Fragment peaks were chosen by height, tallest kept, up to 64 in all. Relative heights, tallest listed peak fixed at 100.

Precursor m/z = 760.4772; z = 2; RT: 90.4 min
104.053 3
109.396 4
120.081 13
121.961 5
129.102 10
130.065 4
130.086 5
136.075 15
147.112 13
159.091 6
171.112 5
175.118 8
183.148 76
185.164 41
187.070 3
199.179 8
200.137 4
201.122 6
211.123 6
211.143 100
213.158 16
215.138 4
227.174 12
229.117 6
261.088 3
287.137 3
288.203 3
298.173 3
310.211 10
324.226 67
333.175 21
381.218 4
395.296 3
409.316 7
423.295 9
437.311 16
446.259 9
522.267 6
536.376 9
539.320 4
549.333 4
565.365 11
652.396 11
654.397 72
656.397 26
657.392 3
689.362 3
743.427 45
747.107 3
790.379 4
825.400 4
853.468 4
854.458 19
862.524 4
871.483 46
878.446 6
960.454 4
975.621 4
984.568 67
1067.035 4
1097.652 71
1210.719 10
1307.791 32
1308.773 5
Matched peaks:
y1: 147.112
y3: 333.175
y4: 446.259
y6: 656.397
y7: 743.427
y8: 871.483
y9: 984.568
y10: 1097.652
y10++: 549.333
y12: 1307.791
y12++: 654.397
b2: 213.158
b3: 310.211
b4: 423.295
b5: 536.376
y1-H2O: 129.102
y1-NH3: 130.086
y8-H2O: 853.468
y8-NH3: 854.458
a2: 185.164
internal-IG: 171.112
internal-IP-CO: 183.148
internal-GE: 187.070
internal-II-CO: 199.179
internal-IP: 211.143
internal-II: 227.174
internal-SPL: 298.173
internal-IPI: 324.226
internal-IPII: 437.311
internal-PIILQ: 565.365
internal-PIILQS: 652.396
Interpretation: VIPIILQSPLIGEK (0.99)
Molecular formula: C72H126N16O19; Theoretical neutral mass: 1518.9385 Da; Precursor error: +0.9 ppm; Matched intensity: 83%; Cleavages seen: 10 of 13; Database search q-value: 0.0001; Precursor neutral mass: 1518.940 Da; Order not fixed by the main ion series: V1-I2, P9-L10, G12-E13

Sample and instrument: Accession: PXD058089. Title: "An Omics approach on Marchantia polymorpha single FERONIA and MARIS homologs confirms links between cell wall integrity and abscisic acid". The sample originates from Marchantia polymorpha. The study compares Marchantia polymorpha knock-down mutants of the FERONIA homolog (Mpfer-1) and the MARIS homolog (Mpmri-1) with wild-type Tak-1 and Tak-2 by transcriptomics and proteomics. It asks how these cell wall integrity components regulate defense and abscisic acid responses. Sample conditions: run type: fraction series; material: thallus with rhizoids; pooled conditions: Tak-1, Tak-2, Mpfer-1, Mpmri-1; extract: strong cation exchange fractionation; fraction: SCX fraction 7. Proteins were cut into peptides with trypsin. Acquisition details: instrument Q Exactive Plus, fragmentation HCD.